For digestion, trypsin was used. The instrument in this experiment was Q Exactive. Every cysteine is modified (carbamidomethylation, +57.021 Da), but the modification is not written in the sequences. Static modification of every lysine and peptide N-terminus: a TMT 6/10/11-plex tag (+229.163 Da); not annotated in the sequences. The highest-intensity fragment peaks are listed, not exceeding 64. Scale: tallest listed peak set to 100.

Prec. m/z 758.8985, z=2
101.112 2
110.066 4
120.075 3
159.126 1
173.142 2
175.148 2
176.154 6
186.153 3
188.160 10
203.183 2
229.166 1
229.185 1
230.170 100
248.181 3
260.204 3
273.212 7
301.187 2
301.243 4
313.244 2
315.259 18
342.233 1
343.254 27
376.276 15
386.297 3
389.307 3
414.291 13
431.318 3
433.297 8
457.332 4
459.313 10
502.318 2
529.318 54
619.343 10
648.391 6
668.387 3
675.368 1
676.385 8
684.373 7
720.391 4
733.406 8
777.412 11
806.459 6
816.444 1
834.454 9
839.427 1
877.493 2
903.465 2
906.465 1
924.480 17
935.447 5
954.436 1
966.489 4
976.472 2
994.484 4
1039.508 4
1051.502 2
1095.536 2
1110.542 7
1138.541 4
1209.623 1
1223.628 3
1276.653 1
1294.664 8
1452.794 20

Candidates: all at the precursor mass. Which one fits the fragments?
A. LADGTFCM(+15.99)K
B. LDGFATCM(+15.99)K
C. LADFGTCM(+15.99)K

Answer: C

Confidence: 0.99
Fragment ions: tag ion (230.170), a1 (315.259), b1 (343.254), y1 (376.276), a2 (386.297), b2 (414.291), y2-CH4SO (459.313), b3 (529.318), y3-CH4SO (619.343), a4 (648.391), b4 (676.385), y4-CH4SO (720.391), b5 (733.406), y5-CH4SO (777.412), a6 (806.459), b6-H2O (816.444), b6 (834.454), y6-CH4SO (924.480), a7 (966.489), b7-H2O (976.472), b7 (994.484), y7-CH4SO (1039.508), y8-CH4SO (1110.542)